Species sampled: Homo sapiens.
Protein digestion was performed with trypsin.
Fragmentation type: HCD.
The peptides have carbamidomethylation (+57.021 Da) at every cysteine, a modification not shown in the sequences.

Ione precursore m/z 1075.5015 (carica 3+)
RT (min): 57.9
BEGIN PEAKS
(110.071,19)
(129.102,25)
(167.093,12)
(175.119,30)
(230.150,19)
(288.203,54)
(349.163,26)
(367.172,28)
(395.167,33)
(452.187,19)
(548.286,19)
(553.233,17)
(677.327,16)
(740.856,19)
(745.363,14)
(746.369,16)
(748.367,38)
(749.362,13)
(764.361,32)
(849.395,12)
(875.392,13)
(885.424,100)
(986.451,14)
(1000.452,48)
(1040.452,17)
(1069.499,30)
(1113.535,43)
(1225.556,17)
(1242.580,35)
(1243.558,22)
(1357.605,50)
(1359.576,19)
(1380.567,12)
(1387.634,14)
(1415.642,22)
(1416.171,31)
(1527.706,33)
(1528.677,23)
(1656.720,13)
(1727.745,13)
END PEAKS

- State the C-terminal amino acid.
  Residue: arginine (R).

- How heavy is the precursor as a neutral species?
  3223.483 Da, i.e. (m/z − 1.00728) × 3.

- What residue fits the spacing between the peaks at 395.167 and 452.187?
  gap=57.020; residue=glycine (G); residue mass=57.021

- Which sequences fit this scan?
  * EAGHGTTKEEITKDAEGLDEIDHAEMELR (0.99)

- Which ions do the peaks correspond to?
  175.119: y1; 288.203: y2; 548.286: y4; 677.327: y5; 748.367: y6; 885.424: y7; 1000.452: y8; 1113.535: y9; 1242.580: y10; 1357.605: y11; 1527.706: y13; 764.361: y13^2; 395.167: b4; 452.187: b5; 553.233: b6; 1040.452: b10; 749.362: b14^2; 849.395: b16^2; 1225.556: y10-17; 740.856: b14-17^2; 367.172: a4; 1069.499: precursor-18^3; 230.150: int TK; 110.071: Imm-H

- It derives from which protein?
  Plasma membrane calcium-transporting ATPase 4 (ATP2B4, P23634), residues 1059 to 1087.

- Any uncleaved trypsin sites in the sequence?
  2 found, after K8 and K13.

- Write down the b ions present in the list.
  b4, b5, b6, b10, b14 and b16.